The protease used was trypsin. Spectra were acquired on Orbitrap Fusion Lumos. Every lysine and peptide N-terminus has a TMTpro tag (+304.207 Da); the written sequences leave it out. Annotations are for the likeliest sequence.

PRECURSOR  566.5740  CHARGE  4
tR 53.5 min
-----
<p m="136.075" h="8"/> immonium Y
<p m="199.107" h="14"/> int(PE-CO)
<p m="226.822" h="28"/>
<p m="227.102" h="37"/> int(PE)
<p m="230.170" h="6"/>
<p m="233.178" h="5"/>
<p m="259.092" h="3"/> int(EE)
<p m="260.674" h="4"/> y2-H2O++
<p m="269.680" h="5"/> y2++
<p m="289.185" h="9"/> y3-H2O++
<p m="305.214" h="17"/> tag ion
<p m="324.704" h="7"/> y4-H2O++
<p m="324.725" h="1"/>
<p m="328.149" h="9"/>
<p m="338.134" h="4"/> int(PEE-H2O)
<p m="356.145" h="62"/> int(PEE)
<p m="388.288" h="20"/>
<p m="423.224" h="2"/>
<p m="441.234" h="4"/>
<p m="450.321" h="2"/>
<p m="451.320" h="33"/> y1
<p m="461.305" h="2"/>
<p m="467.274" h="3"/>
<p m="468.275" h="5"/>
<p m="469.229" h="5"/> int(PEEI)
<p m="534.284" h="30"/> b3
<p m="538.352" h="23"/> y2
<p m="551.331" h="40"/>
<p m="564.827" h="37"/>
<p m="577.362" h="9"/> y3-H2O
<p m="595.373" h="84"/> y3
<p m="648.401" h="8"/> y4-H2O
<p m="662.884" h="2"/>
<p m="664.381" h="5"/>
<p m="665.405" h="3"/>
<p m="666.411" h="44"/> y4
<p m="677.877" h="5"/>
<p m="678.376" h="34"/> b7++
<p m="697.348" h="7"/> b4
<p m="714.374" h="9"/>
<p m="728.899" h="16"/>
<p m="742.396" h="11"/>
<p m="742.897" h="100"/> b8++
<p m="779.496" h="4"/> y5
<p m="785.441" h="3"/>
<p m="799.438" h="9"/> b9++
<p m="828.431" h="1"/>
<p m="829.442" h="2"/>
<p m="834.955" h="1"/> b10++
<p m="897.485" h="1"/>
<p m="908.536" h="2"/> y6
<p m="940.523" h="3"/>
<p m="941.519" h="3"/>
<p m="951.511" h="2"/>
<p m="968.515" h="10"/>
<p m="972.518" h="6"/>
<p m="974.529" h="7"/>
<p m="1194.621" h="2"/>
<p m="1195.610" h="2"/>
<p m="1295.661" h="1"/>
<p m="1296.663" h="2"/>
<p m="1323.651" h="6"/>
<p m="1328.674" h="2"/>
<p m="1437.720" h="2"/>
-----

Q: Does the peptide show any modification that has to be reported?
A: None.

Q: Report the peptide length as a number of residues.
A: 13 residues in total.

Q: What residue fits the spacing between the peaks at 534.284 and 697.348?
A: The distance between the peaks is 163.064, which fits the residue mass of tyrosine (Y), 163.063.

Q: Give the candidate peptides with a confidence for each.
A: GGDYKPEEIAGSK - 0.99

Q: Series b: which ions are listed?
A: b3, b4, b7, b8, b9 and b10.

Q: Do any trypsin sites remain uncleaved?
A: Zero.

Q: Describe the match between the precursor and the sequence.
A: The m/z should be 566.5742 in theory, so the error is -0.4 ppm.